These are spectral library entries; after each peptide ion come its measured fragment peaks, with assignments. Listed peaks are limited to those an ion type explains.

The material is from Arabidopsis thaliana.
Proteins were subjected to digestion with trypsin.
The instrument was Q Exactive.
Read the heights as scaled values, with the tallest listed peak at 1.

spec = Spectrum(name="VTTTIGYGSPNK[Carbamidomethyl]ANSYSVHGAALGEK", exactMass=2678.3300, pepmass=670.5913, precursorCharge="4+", MZ=[385.214, 391.716, 517.302, 588.340, 600.641, 629.650, 645.357, 648.664, 666.830, 703.013, 722.023, 759.714, 782.423, 794.907, 843.426, 881.479, 891.956, 900.458, 943.978, 963.482, 968.519, 972.488, 1054.016, 1073.521, 1082.530, 1139.071, 1332.658, 1403.702], h=[0.177, 0.203, 0.065, 0.048, 0.350, 0.102, 0.382, 0.203, 0.071, 0.354, 0.897, 0.315, 0.388, 0.139, 0.039, 0.102, 0.168, 1.000, 0.189, 0.110, 0.201, 0.682, 0.220, 0.176, 0.971, 0.192, 0.240, 0.202], assignment=["b_4-H2O", "y_8++", "y_5", "y_6", "y_17+++", "y_18+++", "y_7", "y_19+++", "y_13++", "y_20+++", "y_21+++", "y_22+++", "y_8", "y_15++", "y_16-NH3++", "y_9", "y_17-NH3++", "y_17++", "y_18++", "y_19-H2O++", "y_10", "y_19++", "y_20++", "b_11-H2O", "y_21++", "y_22++", "y_13", "y_14"])
How sure: 0.90